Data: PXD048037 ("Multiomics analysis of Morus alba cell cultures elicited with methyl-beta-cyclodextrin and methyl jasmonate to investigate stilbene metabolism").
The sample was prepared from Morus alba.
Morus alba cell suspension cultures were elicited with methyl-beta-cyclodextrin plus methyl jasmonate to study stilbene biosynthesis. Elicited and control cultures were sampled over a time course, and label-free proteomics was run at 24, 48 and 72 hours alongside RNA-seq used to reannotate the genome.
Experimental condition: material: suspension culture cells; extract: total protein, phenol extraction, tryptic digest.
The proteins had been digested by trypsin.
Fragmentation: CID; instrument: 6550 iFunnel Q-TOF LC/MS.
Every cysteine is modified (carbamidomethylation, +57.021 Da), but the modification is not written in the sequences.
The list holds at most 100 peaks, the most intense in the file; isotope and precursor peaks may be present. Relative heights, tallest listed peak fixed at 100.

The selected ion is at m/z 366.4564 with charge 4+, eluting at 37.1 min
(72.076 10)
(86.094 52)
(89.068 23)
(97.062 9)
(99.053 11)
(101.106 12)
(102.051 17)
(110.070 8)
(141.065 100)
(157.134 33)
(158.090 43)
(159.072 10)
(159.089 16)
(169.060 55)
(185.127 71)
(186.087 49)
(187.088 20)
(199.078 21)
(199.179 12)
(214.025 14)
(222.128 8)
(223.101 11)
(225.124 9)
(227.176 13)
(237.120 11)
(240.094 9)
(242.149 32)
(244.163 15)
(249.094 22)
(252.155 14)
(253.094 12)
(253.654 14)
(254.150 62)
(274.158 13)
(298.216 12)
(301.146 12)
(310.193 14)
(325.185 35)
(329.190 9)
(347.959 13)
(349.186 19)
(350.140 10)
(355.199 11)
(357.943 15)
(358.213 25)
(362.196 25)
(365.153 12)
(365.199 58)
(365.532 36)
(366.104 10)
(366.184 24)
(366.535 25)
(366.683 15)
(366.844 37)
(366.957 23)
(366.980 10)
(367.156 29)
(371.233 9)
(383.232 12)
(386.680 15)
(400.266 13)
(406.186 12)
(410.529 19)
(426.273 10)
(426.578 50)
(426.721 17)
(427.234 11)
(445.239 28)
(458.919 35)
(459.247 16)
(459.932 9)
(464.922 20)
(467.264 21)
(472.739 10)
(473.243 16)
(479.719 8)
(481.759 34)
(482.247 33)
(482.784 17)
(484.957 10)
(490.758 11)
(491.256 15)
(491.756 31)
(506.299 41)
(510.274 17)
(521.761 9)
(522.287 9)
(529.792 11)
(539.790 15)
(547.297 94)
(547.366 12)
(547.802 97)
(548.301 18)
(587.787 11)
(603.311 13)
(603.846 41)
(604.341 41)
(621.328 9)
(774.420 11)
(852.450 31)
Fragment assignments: 244.163 = y2 | 400.266 = y3 | 852.450 = y6 | 426.721 = y6(2+) | 490.758 = y7(2+) | 547.297 = y8(2+) | 603.846 = y9(2+) | 426.578 = y10(3+) | 186.087 = b2 | 349.186 = y5-18(2+) | 481.759 = y7-18(2+) | 482.247 = y7-17(2+) | 169.060 = b2-17 | 240.094 = b3-17 | 158.090 = a2 | 362.196 = precursor-17(4+) | 426.273 = int(ALIQ) | 86.094 = immonium L/I | 101.106 = immonium K | 110.070 = immonium H | 159.089 = immonium W | 547.802 = y8(2+)+i | 548.301 = y8(2+)+2i
Assignment: ANALIQHEWRPK - 90%
PTMs: none
Precursor error: +8.5 ppm